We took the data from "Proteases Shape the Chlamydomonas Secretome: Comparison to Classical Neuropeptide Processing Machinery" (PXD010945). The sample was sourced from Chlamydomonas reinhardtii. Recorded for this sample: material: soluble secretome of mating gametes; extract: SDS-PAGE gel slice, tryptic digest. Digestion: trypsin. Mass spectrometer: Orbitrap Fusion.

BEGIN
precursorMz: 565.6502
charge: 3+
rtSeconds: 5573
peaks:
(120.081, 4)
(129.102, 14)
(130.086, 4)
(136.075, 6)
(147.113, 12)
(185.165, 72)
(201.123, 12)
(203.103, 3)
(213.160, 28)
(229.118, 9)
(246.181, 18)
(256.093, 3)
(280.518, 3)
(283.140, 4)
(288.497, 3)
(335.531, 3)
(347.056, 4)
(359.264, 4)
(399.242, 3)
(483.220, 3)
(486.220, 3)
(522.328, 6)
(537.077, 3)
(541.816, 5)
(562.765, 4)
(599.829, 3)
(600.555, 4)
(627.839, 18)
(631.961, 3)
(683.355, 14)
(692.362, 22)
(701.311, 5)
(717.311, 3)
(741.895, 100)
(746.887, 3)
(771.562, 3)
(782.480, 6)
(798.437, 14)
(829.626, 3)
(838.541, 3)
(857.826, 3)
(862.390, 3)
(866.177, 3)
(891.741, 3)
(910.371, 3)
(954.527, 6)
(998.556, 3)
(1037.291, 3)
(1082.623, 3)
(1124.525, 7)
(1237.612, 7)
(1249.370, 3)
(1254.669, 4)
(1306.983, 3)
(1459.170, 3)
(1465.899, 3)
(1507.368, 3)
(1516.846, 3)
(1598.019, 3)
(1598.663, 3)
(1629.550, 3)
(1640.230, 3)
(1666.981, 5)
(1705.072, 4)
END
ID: VIVEGDKGDLFYIVK (confident, 99%)
Modified residues: none | Calculated mass: 1693.9291 Da | Precursor mass error: -0.2 ppm | Bonds covered: 11 of 14 | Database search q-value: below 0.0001
Peak assignments:
  741.895 y(13) 2+
  185.165 a(2)
  213.160 b(2)
  692.362 y(12) 2+
  627.839 y(11) 2+
  246.181 y(2)
  798.437 b(8)
  129.102 y(1)-H2O
  683.355 y(12)-H2O 2+
  147.113 y(1)
  201.123 internal-VE-CO
  229.118 internal-VE
  136.075 imm Y
  954.527 y(8)
  782.480 y(6)
  522.328 y(4)
  541.816 y(9) 2+
  1254.669 y(11)
  130.086 y(1)-NH3
  359.264 y(3)
  120.081 imm F
  1082.623 y(9)